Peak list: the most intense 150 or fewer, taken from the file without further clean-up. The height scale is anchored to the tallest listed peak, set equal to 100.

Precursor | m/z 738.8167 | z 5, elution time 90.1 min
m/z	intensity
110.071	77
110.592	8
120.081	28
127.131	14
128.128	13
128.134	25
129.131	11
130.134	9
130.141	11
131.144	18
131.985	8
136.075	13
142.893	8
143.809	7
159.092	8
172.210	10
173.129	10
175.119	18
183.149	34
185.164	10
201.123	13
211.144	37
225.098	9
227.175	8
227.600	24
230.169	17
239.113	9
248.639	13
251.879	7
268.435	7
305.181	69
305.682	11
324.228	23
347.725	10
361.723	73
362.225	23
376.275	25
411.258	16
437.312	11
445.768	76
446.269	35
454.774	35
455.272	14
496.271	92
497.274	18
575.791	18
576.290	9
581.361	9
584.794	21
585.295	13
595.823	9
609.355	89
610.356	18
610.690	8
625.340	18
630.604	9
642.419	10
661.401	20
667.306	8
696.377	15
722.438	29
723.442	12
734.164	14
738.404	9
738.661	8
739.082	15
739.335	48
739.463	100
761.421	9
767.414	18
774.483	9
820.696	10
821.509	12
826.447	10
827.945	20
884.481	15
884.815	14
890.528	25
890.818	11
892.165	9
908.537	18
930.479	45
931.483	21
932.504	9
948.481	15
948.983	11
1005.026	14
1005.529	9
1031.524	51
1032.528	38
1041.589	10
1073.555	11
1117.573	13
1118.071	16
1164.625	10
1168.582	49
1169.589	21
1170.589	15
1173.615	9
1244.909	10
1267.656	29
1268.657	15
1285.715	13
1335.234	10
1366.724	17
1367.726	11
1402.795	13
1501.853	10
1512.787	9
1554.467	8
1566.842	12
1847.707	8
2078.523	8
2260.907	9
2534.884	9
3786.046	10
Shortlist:
* [+229.1629]-EHLLVSIPLLISHLEAESIVVHTYAAHALER [99%]
Modified residues: a TMT 6/10/11-plex tag on the N-terminus | Elemental formula: C166[13C]4H274N43[15N]O47 | Explained intensity: 71% | Bonds covered: 20 of 30 | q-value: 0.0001 | Protein match: Exportin-2 (Cse1l, Q9ERK4) | Residues: 498-528 | Taxon: Mus musculus | Stretches of unproven order: E1-H2, P8-L10, I11-S12, E15-E17, S18-I19, H27-E30
Fragment assignments:
- immonium H, 110.071
- reporter, 127.131
- reporter, 128.128
- reporter, 128.134
- reporter, 129.131
- reporter, 130.134
- reporter, 130.141
- reporter, 131.144
- immonium Y, 136.075
- internal SI-CO, 173.129
- y1, 175.119
- internal IP-CO, 183.149
- internal SI, 201.123
- internal IP, 211.144
- internal SH, 225.098
- internal LL, 227.175
- intact tag, 230.169
- internal HT, 239.113
- b2 2+, 248.639
- b3 2+, 305.181
- b3 2+ 13C, 305.682
- internal IPL, 324.228
- b4 2+, 361.723
- b4 2+ 13C, 362.225
- b5 2+, 411.258
- internal IPLL, 437.312
- b6-H2O 2+, 445.768
- b6-H2O 2+ 13C, 446.269
- b6 2+, 454.774
- b6 2+ 13C, 455.272
- b2, 496.271
- b2 13C, 497.274
- y10-H2O 2+, 575.791
- y10-H2O 2+ 13C, 576.290
- a3, 581.361
- y10 2+, 584.794
- y10 2+ 13C, 585.295
- b3, 609.355
- b3 13C, 610.356
- y5, 625.340
- internal PLLISH, 661.401
- y6, 696.377
- b4, 722.438
- b4 13C, 723.442
- y7, 767.414
- b5, 821.509
- b6-H2O, 890.528
- b6, 908.537
- y8, 930.479
- y8 13C, 931.483
- y17 2+, 948.481
- y17 2+ 13C, 948.983
- y18 2+, 1005.026
- y18 2+ 13C, 1005.529
- y9, 1031.524
- y9 13C, 1032.528
- y19 2+, 1073.555
- y10, 1168.582
- y10 13C, 1169.589
- y10 13C2, 1170.589
- y21 2+, 1173.615
- y11, 1267.656
- y11 13C, 1268.657
- y24 2+, 1335.234
- y12, 1366.724
- y12 13C, 1367.726
- y14, 1566.842

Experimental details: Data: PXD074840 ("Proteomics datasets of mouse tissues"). This sample is of Mus musculus origin. Proteins were proteolysed with trypsin. Instrument used: Orbitrap Exploris 240. Fragmentation used: HCD.